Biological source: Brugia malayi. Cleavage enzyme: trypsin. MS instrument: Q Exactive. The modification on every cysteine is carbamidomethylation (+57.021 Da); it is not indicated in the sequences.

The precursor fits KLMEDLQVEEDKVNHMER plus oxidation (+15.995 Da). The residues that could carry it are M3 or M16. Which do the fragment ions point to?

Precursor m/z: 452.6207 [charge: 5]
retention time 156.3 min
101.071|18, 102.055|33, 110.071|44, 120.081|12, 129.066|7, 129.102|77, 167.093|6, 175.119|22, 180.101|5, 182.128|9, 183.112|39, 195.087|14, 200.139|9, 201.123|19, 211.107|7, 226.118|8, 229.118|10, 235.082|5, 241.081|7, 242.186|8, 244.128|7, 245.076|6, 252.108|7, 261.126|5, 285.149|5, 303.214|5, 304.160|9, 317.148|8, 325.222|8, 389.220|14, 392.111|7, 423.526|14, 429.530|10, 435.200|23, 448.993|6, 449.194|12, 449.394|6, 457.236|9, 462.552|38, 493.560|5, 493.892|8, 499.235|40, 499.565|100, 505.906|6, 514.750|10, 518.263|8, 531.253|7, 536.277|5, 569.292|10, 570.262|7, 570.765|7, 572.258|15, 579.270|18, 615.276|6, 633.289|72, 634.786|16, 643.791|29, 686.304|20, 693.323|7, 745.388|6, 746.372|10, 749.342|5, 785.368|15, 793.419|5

There is a fit between y11^3 at 462.552, b5 at 633.289 and y10^2 at 643.791 and M3, and none between y11^3 at 462.552, b5 at 633.289 and y10^2 at 643.791 and M16. The modified residue is M3: KLM(+15.99)EDLQVEEDKVNHMER.

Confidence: near certain
Peak identities: 101.071 (imm Q) | 102.055 (imm E) | 110.071 (imm H) | 175.119 (y1) | 201.123 (int. DL-28) | 229.118 (int. DL) | 242.186 (b2) | 244.128 (int. DK) | 245.076 (int. ED) | 252.108 (int. NH) | 261.126 (int. LM(+15.99)) | 304.160 (y2) | 317.148 (b5^2) | 325.222 (b3-64) | 389.220 (b3) | 392.111 (int. M(+15.99)ED) | 429.530 (y10^3) | 435.200 (y3) | 457.236 (y7^2) | 462.552 (y11^3) | 514.750 (y8^2) | 518.263 (b4) | 569.292 (b5-64) | 570.262 (y9-18^2) | 570.765 (y9-18^2 isotope) | 572.258 (y4) | 579.270 (y9^2) | 615.276 (b5-18) | 633.289 (b5) | 634.786 (y10-18^2) | 643.791 (y10^2) | 686.304 (y5) | 693.323 (y11^2) | 746.372 (b6) | 785.368 (y6)